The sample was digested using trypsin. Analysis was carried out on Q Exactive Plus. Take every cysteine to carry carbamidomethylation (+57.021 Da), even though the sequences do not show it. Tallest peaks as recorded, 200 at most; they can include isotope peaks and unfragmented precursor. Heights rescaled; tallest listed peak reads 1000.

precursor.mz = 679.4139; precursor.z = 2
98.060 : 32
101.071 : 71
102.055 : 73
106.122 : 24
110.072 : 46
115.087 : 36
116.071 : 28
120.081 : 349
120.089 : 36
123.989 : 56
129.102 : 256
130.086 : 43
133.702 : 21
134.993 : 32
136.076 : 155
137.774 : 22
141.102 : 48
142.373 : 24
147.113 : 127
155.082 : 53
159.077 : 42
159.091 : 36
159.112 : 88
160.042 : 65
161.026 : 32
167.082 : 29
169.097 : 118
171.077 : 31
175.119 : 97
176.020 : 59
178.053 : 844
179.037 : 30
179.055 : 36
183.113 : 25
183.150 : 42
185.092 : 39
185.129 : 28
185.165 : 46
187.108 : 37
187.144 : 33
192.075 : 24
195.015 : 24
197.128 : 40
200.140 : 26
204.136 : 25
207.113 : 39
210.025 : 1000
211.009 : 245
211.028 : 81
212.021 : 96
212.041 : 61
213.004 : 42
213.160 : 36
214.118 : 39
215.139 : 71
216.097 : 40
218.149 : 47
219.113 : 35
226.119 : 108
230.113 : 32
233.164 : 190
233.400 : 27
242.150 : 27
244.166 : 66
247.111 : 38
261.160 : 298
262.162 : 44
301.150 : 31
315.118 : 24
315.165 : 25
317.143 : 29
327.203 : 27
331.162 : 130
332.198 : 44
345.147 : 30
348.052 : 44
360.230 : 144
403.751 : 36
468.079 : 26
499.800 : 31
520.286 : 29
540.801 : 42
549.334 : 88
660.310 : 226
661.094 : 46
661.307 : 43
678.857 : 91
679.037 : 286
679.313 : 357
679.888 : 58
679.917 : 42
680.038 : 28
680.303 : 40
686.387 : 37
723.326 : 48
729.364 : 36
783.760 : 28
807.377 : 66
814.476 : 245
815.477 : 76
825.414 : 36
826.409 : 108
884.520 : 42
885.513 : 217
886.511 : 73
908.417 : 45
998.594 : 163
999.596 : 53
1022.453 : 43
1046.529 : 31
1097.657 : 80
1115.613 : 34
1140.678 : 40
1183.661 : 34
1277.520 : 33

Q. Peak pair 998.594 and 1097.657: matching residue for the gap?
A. For a gap of 99.063, the match is valine (V), with residue mass 99.068.

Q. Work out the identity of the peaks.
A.
y1	147.113
y2	218.149
y7	814.476
y8	885.513
y9	998.594
y9 2+	499.800
y10	1097.657
y10 2+	549.334
b2	261.160
b3	360.230
b10	1140.678
y1-H2O	129.102
y1-NH3	130.086
y2-H2O	200.140
a2	233.164
imm(E)	102.055
imm(F)	120.081
b2 isotope	262.162
y7 isotope	815.477
y8 isotope	886.511
y9 isotope	999.596

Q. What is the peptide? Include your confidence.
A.
- FLVLAPTRELAK 99%

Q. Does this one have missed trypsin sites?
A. 1, C-terminal to R8.

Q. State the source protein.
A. DEAD-box ATP-dependent RNA helicase 3, chloroplastic (RH3, Q8L7S8), residues 183 to 194 (other genes whose proteins hold it: 3).